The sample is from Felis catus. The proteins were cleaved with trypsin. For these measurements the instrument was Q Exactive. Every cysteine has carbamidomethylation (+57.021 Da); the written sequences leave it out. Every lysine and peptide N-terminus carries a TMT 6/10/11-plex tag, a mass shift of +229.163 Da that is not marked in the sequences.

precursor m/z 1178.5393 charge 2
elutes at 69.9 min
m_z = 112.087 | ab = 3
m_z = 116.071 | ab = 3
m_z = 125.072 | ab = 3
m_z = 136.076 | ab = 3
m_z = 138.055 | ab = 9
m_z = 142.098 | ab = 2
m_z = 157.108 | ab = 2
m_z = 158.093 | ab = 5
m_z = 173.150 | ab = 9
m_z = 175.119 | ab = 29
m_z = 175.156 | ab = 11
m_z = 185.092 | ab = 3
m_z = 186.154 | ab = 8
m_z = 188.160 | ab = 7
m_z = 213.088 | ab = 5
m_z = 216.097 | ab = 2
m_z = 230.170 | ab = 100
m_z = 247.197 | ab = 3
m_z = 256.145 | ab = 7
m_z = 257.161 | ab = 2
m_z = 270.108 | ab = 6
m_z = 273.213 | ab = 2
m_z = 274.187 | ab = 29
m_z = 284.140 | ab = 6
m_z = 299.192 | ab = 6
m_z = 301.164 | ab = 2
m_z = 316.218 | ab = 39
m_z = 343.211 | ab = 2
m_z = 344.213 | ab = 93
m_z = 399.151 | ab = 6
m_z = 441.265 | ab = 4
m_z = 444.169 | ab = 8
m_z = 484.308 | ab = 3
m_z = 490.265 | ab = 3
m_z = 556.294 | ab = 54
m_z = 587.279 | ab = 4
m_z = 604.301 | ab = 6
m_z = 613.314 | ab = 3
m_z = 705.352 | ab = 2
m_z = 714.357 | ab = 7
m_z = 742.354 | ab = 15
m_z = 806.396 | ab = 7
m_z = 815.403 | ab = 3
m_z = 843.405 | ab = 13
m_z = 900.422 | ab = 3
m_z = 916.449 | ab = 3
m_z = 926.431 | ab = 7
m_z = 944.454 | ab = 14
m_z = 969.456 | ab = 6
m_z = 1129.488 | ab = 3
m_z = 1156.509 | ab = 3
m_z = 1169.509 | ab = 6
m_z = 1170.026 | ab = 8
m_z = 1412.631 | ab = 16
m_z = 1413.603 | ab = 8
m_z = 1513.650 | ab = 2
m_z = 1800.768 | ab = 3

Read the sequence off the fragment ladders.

Charge 2+ and m/z 1178.5393 put the neutral mass of the precursor at 2355.064 Da.

y ladder from the C-terminus, baseline water + proton = 19.018:
y1 175.119: +156.101 = R
y2 274.187: +99.068 = V
y4 490.265: +216.078 = a gap that may be D + T, or E + S (this step gives no order)
y5 604.301: +114.036 = N
y6 705.352: +101.051 = T
y7 806.396: +101.044 = T
y8 969.456: +163.060 = Y
y9 1129.488: +160.032 = C(+57.02)
y11 1412.631: +283.143 = a gap that may be P + W (this step gives no order)
From the last y ion up to MH+: 943.44 = a gap that this step does not resolve

b ladder as read from the N-terminus, with a proton (1.007) as the base:
b1 344.213: +343.206 = N with the terminal +229.16
b2 441.265: +97.052 = P
b3 556.294: +115.029 = D
b4 613.314: +57.020 = G
b5 742.354: +129.040 = E
b6 843.405: +101.051 = T
b7 944.454: +101.049 = T

These steps get as far as NPDGETT(283.143 Da)CYTTN(216.078 Da)VR, leaving the gaps open.

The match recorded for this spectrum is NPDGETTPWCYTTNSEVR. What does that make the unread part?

The gap of 283.143 is PW, calculated 283.132.
The gap of 216.078 is SE, calculated 216.075.
Whole peptide: calculated 2355.064 Da, measured 2355.064.

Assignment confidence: 99%
Fragment matches:
ion	m/z
Imm-R-NH3	112.087
Imm-Y	136.076
y1-H2O	157.108
y1-NH3	158.093
y1	175.119
internal PD-CO	185.092
internal PD	213.088
internal TN	216.097
whole tag	230.170
internal PW-CO	256.145
y2-NH3	257.161
internal PDG	270.108
y2	274.187
internal PW	284.140
a1	316.218
b1	344.213
internal PDGE	399.151
b2	441.265
internal PWC	444.169
y4	490.265
b3	556.294
y5-NH3	587.279
y5	604.301
b4	613.314
y6	705.352
a5	714.357
b5	742.354
y7	806.396
b6	843.405
b7-H2O	926.431
b7	944.454
y8	969.456
y9	1129.488
precursor-NH3^2	1170.026
y11	1412.631
y12	1513.650
y15	1800.768